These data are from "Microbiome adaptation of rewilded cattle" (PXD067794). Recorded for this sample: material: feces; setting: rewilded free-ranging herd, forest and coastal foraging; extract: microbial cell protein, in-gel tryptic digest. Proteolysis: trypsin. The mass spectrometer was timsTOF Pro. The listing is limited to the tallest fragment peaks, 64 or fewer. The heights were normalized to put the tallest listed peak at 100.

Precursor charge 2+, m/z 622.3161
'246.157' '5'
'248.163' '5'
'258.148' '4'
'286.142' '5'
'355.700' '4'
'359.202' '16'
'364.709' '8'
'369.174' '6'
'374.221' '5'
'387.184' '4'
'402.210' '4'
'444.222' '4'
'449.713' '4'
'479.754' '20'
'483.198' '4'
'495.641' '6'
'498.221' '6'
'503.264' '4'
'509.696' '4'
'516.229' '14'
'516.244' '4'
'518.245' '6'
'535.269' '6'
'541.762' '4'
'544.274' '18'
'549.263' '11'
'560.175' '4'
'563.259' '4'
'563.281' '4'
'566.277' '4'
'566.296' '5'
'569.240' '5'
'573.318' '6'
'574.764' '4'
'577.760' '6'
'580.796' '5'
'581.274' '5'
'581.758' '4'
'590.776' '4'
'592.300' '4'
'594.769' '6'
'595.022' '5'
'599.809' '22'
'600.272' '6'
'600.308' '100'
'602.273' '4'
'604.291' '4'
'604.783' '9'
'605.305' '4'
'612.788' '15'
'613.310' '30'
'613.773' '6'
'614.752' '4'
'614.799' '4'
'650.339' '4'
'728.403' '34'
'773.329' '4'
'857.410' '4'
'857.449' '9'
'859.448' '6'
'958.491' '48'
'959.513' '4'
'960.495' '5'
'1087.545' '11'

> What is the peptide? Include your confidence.
[Carbamidomethyl]-VETEKPEQAR (high)

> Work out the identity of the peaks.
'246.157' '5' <y2>
'248.163' '5' <n/a>
'258.148' '4' <a2>
'286.142' '5' <b2>
'355.700' '4' <y6-H2O^2+>
'359.202' '16' <n/a>
'364.709' '8' <y6^2+>
'369.174' '6' <b3-H2O>
'374.221' '5' <y3>
'387.184' '4' <b3>
'402.210' '4' <n/a>
'444.222' '4' <n/a>
'449.713' '4' <n/a>
'479.754' '20' <y8^2+>
'483.198' '4' <n/a>
'495.641' '6' <n/a>
'498.221' '6' <b4-H2O>
'503.264' '4' <y4>
'509.696' '4' <n/a>
'516.229' '14' <b4>
'516.244' '4' <n/a>
'518.245' '6' <n/a>
'535.269' '6' <b9^2+>
'541.762' '4' <n/a>
'544.274' '18' <y9^2+>
'549.263' '11' <n/a>
'560.175' '4' <n/a>
'563.259' '4' <n/a>
'563.281' '4' <n/a>
'566.277' '4' <n/a>
'566.296' '5' <n/a>
'569.240' '5' <n/a>
'573.318' '6' <n/a>
'574.764' '4' <n/a>
'577.760' '6' <n/a>
'580.796' '5' <n/a>
'581.274' '5' <n/a>
'581.758' '4' <n/a>
'590.776' '4' <n/a>
'592.300' '4' <n/a>
'594.769' '6' <n/a>
'595.022' '5' <n/a>
'599.809' '22' <n/a>
'600.272' '6' <n/a>
'600.308' '100' <y5>
'602.273' '4' <n/a>
'604.291' '4' <n/a>
'604.783' '9' <n/a>
'605.305' '4' <n/a>
'612.788' '15' <n/a>
'613.310' '30' <p-H2O^2+>
'613.773' '6' <n/a>
'614.752' '4' <n/a>
'614.799' '4' <n/a>
'650.339' '4' <n/a>
'728.403' '34' <y6>
'773.329' '4' <n/a>
'857.410' '4' <n/a>
'857.449' '9' <y7>
'859.448' '6' <n/a>
'958.491' '48' <y8>
'959.513' '4' <n/a>
'960.495' '5' <n/a>
'1087.545' '11' <y9>

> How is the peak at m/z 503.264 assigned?
Peak at m/z 503.264, assigned y4: the last 4 residues (EQAR), charge 1+.

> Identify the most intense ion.
The signal at m/z 600.308 corresponds to y5, namely the last 5 residues (PEQAR), charge 1+.

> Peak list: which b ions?
b2, b3, b4 and b9.